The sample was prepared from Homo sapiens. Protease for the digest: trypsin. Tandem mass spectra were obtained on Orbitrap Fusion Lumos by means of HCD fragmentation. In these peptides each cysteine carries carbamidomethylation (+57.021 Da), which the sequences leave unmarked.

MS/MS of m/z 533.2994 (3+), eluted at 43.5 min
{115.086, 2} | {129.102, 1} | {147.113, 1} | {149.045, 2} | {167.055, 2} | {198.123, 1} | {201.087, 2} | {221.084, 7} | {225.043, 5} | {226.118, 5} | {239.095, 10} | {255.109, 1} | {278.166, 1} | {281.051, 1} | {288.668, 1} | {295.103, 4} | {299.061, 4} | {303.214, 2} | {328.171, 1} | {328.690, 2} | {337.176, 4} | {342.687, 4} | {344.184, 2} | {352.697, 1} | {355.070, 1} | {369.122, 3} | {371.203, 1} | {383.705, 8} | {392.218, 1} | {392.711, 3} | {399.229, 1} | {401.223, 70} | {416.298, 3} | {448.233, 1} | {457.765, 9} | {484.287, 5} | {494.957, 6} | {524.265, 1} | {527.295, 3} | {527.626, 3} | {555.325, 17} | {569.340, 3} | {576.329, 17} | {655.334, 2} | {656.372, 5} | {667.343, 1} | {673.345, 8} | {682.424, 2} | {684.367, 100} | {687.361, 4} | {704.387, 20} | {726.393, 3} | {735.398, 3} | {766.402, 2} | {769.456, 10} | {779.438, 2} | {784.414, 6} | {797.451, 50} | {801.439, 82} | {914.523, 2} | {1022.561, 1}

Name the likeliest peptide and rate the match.
DRVLAELPQCLRK, firm, 99%

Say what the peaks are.
147.113 is y1 | 303.214 is y2 | 416.298 is y3 | 576.329 is y4 | 288.668 is y4++ | 704.387 is y5 | 352.697 is y5++ | 801.439 is y6 | 401.223 is y6++ | 914.523 is y7 | 457.765 is y7++ | 494.957 is y12+++ | 371.203 is b3 | 484.287 is b4 | 555.325 is b5 | 278.166 is b5++ | 684.367 is b6 | 342.687 is b6++ | 797.451 is b7 | 399.229 is b7++ | 1022.561 is b9 | 726.393 is b12++ | 129.102 is y1-H2O | 687.361 is y5-NH3 | 344.184 is y5-NH3++ | 784.414 is y6-NH3 | 392.711 is y6-NH3++ | 255.109 is b2-NH3 | 667.343 is b6-NH3 | 779.438 is b7-H2O | 656.372 is a6 | 769.456 is a7 | 527.295 is precursor-H2O+++ | 527.626 is precursor-NH3+++ | 198.123 is int. PQ-CO | 201.087 is int. AE | 226.118 is int. PQ | 655.334 is int. PQCLR